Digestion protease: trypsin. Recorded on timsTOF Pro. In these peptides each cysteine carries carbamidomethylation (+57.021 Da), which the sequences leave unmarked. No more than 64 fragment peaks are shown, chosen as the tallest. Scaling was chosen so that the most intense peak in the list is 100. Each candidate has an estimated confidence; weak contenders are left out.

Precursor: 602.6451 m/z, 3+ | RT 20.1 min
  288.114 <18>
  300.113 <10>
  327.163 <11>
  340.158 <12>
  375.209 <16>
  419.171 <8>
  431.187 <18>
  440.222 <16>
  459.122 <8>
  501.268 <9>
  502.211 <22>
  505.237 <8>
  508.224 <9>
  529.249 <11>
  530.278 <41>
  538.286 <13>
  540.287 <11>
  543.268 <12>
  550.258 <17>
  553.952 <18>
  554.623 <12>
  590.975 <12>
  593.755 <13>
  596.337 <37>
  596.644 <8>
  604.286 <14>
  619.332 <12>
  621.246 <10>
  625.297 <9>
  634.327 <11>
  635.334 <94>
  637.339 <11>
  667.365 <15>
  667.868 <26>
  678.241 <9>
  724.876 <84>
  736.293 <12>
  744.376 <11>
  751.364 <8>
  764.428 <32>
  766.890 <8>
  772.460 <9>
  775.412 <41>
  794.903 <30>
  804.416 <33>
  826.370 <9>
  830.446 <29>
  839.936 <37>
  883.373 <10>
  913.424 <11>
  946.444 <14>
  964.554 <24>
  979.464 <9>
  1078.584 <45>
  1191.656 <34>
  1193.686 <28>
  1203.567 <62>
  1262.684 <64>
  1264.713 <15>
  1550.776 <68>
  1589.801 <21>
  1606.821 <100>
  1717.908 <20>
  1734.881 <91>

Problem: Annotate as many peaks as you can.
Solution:
y4+ 538.286
y5+ 635.334
y9+ 1078.584
y10+ 1191.656
y10++ 596.337
y11+ 1262.684
y12++ 667.365
y13++ 724.876
y14++ 775.412
y15+ 1606.821
y17+ 1734.881
y14-NH3++ 766.890
y15-NH3+ 1589.801
y15-H2O++ 794.903
y16-H2O++ 830.446
b5-H2O+ 340.158
precursor-H2O+++ 596.644

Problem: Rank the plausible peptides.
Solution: AGAGTDAAIDSLKPYLDK [firm, 99%]

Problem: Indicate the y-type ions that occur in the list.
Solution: y4, y5, y9, y10, y11, y12, y13, y14, y15 and y17.